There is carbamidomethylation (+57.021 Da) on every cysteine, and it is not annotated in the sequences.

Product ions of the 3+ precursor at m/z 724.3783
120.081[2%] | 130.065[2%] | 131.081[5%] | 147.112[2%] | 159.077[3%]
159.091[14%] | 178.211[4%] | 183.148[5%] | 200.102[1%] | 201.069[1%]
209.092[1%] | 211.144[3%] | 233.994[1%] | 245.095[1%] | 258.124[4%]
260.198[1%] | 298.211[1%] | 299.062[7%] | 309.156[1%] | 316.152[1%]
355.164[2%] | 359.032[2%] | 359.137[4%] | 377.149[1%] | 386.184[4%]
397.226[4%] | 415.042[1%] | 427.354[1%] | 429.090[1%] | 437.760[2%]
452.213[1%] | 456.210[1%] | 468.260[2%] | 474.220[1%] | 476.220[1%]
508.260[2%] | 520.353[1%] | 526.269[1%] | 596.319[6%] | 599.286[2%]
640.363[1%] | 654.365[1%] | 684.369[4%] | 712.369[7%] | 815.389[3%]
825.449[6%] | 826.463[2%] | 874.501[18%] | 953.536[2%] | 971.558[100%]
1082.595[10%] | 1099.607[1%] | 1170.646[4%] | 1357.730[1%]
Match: SAMSVEPIWAQPPEQFLLK
Match confidence: almost certain, 99%
Molecular formula: C101H155N23O28S; Calculated monoisotopic mass: 2170.1133 Da; Precursor error: -0.1 ppm; Bonds covered: 11 of 18; Species: Trichoplusia ni; Order not shown by the fragments: S1-A2, M3-S4, E6-I8, P13-Q15, F16-L17
Peak annotations: y8 971.558; y7 874.501; W immonium 159.091; y9-17 1082.595; int. PPEQFL 712.369; int. PIWAQ 596.319; a2 131.081; int. PI-28 183.148; int. PIW 397.226; int. WAQ 386.184; int. WA 258.124; b4-18 359.137; y10 1170.646; b2 159.077; int. PI 211.144; b8 815.389; int. PEQ 355.164; int. PIWA 468.260; y1 147.112; int. PPEQF 599.286; y8-18 953.536; y7^2 437.760; F immonium 120.081; b4 377.149; int. AQ 200.102; y2 260.198; y9 1099.607; int. QPPE 452.213; int. EPIW 526.269; y4 520.353; int. SVE 316.152; b5 476.220

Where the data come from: The study covers Spodoptera frugiperda and Trichoplusia ni. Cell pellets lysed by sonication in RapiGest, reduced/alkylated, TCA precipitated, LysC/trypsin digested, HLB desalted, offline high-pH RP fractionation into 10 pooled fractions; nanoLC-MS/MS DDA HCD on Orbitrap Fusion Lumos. Recorded for this sample: strain: High Five; material: cells; extract: tryptic peptides, high pH reversed-phase prefractionated; method: MaxQuant Andromeda peak list, HCD FTMS. Digestion of the proteins employed trypsin. Peaks come from MaxQuant's processed lists, in which most multiply charged fragments are given as 1+.